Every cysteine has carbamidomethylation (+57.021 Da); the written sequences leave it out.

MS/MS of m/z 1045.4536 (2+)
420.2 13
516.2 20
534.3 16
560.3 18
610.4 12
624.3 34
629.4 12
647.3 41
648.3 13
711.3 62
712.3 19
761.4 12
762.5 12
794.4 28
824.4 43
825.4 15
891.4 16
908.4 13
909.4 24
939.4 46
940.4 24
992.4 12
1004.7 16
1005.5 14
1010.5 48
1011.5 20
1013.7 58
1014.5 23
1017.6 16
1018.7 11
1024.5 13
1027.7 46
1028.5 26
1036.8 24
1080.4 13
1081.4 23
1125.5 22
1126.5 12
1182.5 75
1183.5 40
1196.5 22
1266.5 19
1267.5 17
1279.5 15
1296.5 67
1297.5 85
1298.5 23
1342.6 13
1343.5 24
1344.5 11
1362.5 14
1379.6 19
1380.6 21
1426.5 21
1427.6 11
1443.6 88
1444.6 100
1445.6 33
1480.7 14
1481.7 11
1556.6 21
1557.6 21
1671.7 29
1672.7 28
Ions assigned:
y4: 420.2
y6: 624.3
y7: 711.3
y8: 824.4
y9: 939.4
y10: 1010.5
y11: 1125.5
y12: 1182.5
y13: 1296.5
y14: 1443.6
y15: 1556.6
y16: 1671.7
b5: 534.3
b6: 647.3
b7: 794.4
b8: 908.4
b10: 1080.4
b12: 1266.5
b13: 1379.6
y10-H2O: 992.4
y13-NH3: 1279.5
y14-NH3: 1426.5
b5-H2O: 516.2
b8-NH3: 891.4
b13-NH3: 1362.5
b6 isotope: 648.3
y7 isotope: 712.3
y8 isotope: 825.4
y9 isotope: 940.4
y10 isotope: 1011.5
y11 isotope: 1126.5
y12 isotope: 1183.5
b12 isotope: 1267.5
b13 isotope: 1380.6
y14-NH3 isotope: 1427.6
y14 isotope: 1444.6
y15 isotope: 1557.6
y16 isotope: 1672.7
Proposed peptide: MGMVDIFNGDADLSGM(+15.99)TGSR
ID confidence: 99%
PTMs: oxidation on M16
Theoretical neutral mass: 2088.8915 Da
Precursor mass error: +0.6 ppm
Matched intensity: 66%
Cleavages seen: 12 of 19
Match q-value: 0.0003
Measured neutral mass: 2088.893 Da
Order not fixed by the main ion series: M1-V4, G15-M16, T17-R20

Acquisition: Experimental condition: run type: standard; material: synthetic tryptic peptide pool. Fragmentation by CID; spectra measured on Orbitrap Fusion ETD. The fragment scans are low resolution (about ±0.5 m/z). No biological sample was used; the peptides were synthesised.